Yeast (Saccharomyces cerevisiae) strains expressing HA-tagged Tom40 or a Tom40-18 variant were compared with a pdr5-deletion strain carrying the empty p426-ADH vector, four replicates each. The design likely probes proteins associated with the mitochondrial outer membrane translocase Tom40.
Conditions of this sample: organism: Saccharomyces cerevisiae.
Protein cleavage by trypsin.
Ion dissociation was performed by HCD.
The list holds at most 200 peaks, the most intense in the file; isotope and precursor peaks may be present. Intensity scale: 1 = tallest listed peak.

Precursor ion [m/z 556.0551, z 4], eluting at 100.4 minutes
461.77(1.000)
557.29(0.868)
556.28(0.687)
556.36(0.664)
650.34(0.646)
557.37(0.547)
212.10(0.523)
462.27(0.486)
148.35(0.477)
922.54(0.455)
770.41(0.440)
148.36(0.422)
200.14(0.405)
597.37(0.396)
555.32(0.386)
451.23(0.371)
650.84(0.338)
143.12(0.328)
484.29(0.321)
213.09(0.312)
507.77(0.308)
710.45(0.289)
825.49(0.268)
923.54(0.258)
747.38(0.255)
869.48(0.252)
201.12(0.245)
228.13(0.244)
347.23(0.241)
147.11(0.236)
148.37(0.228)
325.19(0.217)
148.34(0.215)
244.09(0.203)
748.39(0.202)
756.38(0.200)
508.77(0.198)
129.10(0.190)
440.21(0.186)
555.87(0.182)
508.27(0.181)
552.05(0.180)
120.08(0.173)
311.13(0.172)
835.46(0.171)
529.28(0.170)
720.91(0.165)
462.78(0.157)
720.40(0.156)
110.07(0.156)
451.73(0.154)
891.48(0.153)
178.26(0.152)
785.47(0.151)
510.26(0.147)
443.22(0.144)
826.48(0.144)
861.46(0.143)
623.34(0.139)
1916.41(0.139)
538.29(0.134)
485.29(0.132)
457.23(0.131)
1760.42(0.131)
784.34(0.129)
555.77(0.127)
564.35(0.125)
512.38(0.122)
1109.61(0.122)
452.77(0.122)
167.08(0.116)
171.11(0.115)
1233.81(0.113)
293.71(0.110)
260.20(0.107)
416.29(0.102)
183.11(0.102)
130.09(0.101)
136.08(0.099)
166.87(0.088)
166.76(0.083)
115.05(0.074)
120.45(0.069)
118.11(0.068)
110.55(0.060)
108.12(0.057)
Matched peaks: immonium H (110.07), y1-H2O (129.10), y1-NH3 (130.09), internal-VA-CO (143.12), y1 (147.11), internal-VA (171.11), internal-SI-H2O (183.11), internal-NI-CO (200.14), internal-SI (201.12), b2 (212.10), internal-DP (213.09), internal-NI (228.13), y2 (260.20), b3 (325.19), y3 (347.23), b4 (440.21), b8^2 (451.23), b8^2 13C (451.73), y8-H2O^2 (452.77), y8^2 (461.77), y8^2 13C (462.27), y8^2 13C2 (462.78), y4 (484.29), y4 13C (485.29), b9^2 (507.77), b9^2 13C (508.27), b9^2 13C2 (508.77), y5 (597.37), b6 (650.34), y6 (710.45), b14-H2O^2 (747.38), b14^2 (756.38), y7 (825.49), b16^2 (869.48), y16^2 (891.48), y8 (922.54), y8 13C (923.54)
Best candidate: PNIDLPHNLVADPDLLHSIK
Conf.: confident
PTMs: none; Chemical formula: C100H161N27O30; Error: +0.5 ppm; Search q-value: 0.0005; Precursor neutral mass: 2220.191 Da; Peptide ends: one end was not made by the enzyme